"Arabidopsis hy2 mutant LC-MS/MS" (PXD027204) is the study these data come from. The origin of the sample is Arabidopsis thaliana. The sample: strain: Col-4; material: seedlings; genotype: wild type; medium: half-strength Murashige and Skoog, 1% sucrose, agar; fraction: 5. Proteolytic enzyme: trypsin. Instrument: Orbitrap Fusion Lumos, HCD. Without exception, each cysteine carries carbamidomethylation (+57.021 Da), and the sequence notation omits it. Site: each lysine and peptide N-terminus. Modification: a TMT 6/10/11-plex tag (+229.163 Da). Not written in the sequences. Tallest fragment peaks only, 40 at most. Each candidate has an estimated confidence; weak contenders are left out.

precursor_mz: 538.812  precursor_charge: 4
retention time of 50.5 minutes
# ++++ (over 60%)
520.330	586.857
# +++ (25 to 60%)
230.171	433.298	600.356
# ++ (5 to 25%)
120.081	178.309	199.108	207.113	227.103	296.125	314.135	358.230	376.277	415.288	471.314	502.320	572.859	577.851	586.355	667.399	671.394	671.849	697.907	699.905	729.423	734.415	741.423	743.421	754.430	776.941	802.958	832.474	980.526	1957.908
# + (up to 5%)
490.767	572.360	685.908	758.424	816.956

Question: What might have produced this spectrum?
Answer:
1) QLEASGKPESFSGK (99%)

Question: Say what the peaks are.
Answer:
120.081: imm. F
199.108: int. PE-CO
227.103: int. PE
230.171: whole tag
296.125: int. PES-H2O
314.135: int. PES
358.230: b1
376.277: y1
415.288: y2-H2O
433.298: y2
471.314: b2
490.767: y7++
502.320: y3-H2O
520.330: y3
572.360: a3
577.851: b7-H2O++
586.857: b7++
600.356: b3
667.399: y4
671.394: b4
697.907: y9++
699.905: b9++
734.415: b10-H2O++
741.423: y10++
743.421: b10++
754.430: y5
758.424: b5
776.941: y11++
816.956: b11++
980.526: y7

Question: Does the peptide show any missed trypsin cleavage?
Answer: Zero.

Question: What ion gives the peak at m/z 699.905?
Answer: The peak at m/z 699.905 belongs to b9++, i.e. the first 9 residues (QLEASGKPE), charge 2+.